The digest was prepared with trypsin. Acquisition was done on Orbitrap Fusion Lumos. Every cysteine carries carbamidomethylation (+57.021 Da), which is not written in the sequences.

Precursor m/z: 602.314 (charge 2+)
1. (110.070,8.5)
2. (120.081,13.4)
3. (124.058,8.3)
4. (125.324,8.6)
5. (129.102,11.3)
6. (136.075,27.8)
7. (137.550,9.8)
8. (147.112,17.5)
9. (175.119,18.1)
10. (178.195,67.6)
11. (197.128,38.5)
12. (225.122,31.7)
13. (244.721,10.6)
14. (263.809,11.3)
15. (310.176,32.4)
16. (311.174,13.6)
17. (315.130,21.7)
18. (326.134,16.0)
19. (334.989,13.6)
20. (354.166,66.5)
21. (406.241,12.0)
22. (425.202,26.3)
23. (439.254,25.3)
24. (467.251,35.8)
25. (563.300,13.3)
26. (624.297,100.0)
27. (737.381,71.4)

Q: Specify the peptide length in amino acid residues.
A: 10 residues.

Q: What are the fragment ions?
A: 147.112: y1, 310.176: y2, 425.202: y3, 624.297: y5, 737.381: y6, 225.122: b2, 354.166: b3, 467.251: b4, 129.102: y1-H2O, 197.128: a2, 439.254: a4, 315.130: internal-AQD, 136.075: immonium Y

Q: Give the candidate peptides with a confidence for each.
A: [-17.0265]-QLELLAQDYK (99%)

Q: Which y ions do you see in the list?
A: y1, y2, y3, y5 and y6.